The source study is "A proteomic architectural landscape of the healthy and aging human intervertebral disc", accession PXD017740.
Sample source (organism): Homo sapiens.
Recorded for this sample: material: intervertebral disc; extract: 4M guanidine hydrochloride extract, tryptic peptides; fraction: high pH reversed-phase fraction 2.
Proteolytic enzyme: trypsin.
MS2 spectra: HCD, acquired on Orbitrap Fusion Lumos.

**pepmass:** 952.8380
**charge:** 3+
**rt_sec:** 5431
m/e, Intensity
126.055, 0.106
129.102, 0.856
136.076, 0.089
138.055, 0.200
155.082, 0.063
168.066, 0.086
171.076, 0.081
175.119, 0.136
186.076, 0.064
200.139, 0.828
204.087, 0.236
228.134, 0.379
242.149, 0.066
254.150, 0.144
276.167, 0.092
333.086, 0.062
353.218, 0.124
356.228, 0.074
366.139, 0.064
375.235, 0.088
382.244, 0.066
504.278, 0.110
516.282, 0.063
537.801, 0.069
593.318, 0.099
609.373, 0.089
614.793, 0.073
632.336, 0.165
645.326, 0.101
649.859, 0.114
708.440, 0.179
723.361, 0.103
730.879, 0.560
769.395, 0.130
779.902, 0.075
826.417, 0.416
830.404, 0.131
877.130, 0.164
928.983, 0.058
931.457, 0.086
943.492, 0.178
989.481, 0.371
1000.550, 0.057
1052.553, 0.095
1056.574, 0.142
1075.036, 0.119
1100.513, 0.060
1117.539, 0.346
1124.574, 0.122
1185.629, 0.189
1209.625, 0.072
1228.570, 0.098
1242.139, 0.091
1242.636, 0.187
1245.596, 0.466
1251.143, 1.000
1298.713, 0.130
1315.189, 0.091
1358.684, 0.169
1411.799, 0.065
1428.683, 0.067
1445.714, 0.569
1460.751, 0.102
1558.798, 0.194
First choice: (+57.02)-GLKPGVVYEGQLISIQQYGHQEVTR
Est. probability: 60%
Competing matches: other, 40%
Neutral mass: 2855.492 Da
Assigned peaks: {"imm. Y": 136.08, "internal PG": 155.08, "y(1)": 175.12, "a(2)": 200.14, "b(2)": 228.13, "internal QL": 242.15, "internal PGV": 254.15, "y(2)": 276.17, "internal PGVV": 353.22, "b(3)": 356.23, "y(3)": 375.24, "internal KPGV": 382.24, "y(4)": 504.28, "internal PGVVY": 516.28, "b(11)++": 593.32, "b(6)": 609.37, "y(10)-NH3++": 614.79, "y(5)": 632.34, "internal PGVVYE": 645.33, "b(12)++": 649.86, "b(7)": 708.44, "y(12)++": 723.36, "y(6)": 769.40, "y(13)++": 779.90, "y(7)": 826.42, "y(23)+++": 877.13, "y(16)++": 928.98, "y(8)": 989.48, "b(9)": 1000.55, "y(18)++": 1075.04, "y(9)-NH3": 1100.51, "y(9)": 1117.54, "y(19)++": 1124.57, "b(11)": 1185.63, "y(10)-NH3": 1228.57, "y(22)-H2O++": 1242.14, "y(22)-NH3++": 1242.64, "y(10)": 1245.60, "y(22)++": 1251.14, "b(12)": 1298.71, "y(23)++": 1315.19, "y(11)": 1358.68, "b(13)": 1411.80, "y(12)-NH3": 1428.68, "y(12)": 1445.71, "y(13)": 1558.80}